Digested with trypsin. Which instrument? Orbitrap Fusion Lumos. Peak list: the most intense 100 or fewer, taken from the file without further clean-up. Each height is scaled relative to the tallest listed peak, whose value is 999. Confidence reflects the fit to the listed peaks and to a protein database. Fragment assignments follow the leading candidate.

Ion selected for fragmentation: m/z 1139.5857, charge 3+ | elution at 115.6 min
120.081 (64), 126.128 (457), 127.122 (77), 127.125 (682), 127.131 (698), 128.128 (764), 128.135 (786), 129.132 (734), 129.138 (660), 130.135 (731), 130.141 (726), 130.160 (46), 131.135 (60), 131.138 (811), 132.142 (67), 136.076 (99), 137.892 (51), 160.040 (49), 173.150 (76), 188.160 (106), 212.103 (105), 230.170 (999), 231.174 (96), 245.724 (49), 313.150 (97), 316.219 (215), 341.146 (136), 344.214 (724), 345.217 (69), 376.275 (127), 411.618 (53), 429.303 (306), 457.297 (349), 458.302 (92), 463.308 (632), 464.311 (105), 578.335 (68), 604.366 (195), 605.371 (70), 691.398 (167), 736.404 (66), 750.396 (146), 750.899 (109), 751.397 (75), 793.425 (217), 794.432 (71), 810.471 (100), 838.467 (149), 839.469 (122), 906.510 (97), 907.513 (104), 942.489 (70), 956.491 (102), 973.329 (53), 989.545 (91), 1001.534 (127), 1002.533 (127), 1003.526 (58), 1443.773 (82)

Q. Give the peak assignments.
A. [(120.081, "immonium F"), (126.128, "reporter ion"), (127.122, "reporter ion"), (127.125, "reporter ion"), (127.131, "reporter ion"), (128.128, "reporter ion"), (128.135, "reporter ion"), (129.132, "reporter ion"), (129.138, "reporter ion"), (130.135, "reporter ion"), (130.141, "reporter ion"), (131.135, "reporter ion"), (131.138, "reporter ion"), (132.142, "reporter ion iso1"), (136.076, "immonium Y"), (212.103, "internal PGG"), (230.170, "tag ion"), (231.174, "tag ion iso1"), (316.219, "a1"), (341.146, "internal PGGE"), (344.214, "b1"), (345.217, "b1 iso1"), (376.275, "y1"), (429.303, "a2"), (457.297, "b2"), (458.302, "b2 iso1"), (463.308, "y2"), (464.311, "y2 iso1"), (578.335, "y3"), (604.366, "b3"), (605.371, "b3 iso1"), (691.398, "b4"), (736.404, "y5"), (750.396, "b10++"), (750.899, "b10++ iso1"), (751.397, "b10++ iso2"), (793.425, "y6"), (794.432, "y6 iso1"), (810.471, "a5"), (838.467, "b5"), (839.469, "b5 iso1"), (906.510, "y7"), (907.513, "y7 iso1"), (989.545, "y8-CH4SO"), (1001.534, "b6"), (1002.533, "b6 iso1")]

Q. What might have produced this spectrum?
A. [TMT6plex]-NIFSFYLNRDPEGQPGGELM[Oxidation]LGGTDSK[TMT6plex]
Reliability: confident
Also possible: n/a

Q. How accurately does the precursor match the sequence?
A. The error is +6.7 ppm, given a calculated m/z of 1139.5781.